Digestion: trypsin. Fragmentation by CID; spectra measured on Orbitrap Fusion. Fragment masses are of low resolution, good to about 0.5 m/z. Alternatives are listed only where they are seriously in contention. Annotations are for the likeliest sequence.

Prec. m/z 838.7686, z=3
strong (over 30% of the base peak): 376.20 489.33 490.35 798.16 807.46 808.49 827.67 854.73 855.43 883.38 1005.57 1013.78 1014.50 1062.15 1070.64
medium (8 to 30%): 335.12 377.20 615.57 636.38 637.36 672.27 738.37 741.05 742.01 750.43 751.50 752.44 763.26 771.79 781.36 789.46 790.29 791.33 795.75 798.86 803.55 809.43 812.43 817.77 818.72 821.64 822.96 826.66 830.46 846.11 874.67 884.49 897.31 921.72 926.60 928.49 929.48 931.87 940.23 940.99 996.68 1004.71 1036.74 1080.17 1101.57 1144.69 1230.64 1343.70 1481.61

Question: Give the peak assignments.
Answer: y1 +K(tmt) = 376.20 | y2 +I = 489.33 | y3 +F = 636.38 | y4 +N = 750.43 | y5 +G = 807.46 | y11++ = 771.79 | y13++ +NW = 921.72 | b12++ = 741.05 | b13++ +N = 798.16 | b14++ +I = 854.73 | b15++ +G = 883.38 | b16++ +N = 940.23 | b17++ +F = 1013.78 | y12-H2O++ = 855.43 | y5-H2O or b13-NH3++ = 789.46 | y1 isotope = 377.20 | y2 isotope = 490.35

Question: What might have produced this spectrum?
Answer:
* INESTQNWHQLENIGNFIK(tmt), probability 99%

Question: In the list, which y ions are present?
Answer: y1, y2, y3, y4, y5, y11 and y13.

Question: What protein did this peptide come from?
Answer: Calponin-1 (CNN1, P51911), residues 75 to 93.